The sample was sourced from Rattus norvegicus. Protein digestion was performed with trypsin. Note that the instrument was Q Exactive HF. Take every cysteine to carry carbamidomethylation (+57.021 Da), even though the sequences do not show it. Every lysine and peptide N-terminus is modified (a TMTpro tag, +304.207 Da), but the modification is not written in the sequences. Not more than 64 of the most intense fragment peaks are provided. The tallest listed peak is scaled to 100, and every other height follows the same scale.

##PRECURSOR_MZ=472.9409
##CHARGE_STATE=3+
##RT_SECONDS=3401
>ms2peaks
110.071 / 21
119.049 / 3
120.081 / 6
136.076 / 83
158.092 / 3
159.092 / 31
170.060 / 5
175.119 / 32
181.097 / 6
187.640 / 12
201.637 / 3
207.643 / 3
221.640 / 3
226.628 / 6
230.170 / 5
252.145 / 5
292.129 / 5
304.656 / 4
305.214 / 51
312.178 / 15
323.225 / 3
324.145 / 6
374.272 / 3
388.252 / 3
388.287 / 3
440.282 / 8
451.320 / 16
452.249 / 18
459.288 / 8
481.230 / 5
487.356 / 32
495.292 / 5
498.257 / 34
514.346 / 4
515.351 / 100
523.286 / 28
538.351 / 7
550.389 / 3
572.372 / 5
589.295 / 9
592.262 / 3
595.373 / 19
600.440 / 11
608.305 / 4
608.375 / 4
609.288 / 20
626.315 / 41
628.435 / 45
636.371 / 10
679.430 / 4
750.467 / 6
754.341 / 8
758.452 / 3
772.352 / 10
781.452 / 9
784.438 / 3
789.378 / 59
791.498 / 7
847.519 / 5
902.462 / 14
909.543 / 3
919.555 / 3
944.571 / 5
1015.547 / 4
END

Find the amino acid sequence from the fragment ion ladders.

With a charge of 3+, the precursor at m/z 472.9409 amounts to 1415.801 Da as a neutral molecule.

y ladder, read from the C-terminal end, beginning with water plus a proton (19.018):
y1 175.119: +156.101 = R
y2 312.178: +137.059 = H
y3 498.257: +186.079 = W
y4 626.315: +128.058 = Q
y5 789.378: +163.063 = Y
y6 902.462: +113.084 = L/I
y7 1015.547: +113.085 = L/I
Last y ion to MH+: 401.26 = P with the terminal +304.21

b series, reading in from the N-terminus, initial value a proton (1.007):
b2 515.351: +514.344 = maybe L/I + P, after taking off the terminal +304.21; order not shown
b3 628.435: +113.084 = L/I
b4 791.498: +163.063 = Y
b5 919.555: +128.057 = Q
Gap between the last b ion and the whole peptide (MH+, less water): 479.24 = a gap, not read here

Calculated mass 1415.800 Da; matched peptide PLLYQWHR. Caveat: nothing in these steps tells L from I.

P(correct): 99%
Interpreted peaks:
110.071 → imm H
136.076 → imm Y
158.092 → y_1-NH3+
159.092 → imm W
175.119 → y_1+
292.129 → int YQ
305.214 → whole tag
312.178 → y_2+
324.145 → int WH
374.272 → a_1+
481.230 → y_3-NH3+
487.356 → a_2+
498.257 → y_3+
515.351 → b_2+
600.440 → a_3+
608.305 → y_4-H2O+
609.288 → y_4-NH3+
626.315 → y_4+
628.435 → b_3+
772.352 → y_5-NH3+
789.378 → y_5+
791.498 → b_4+
902.462 → y_6+
919.555 → b_5+
1015.547 → y_7+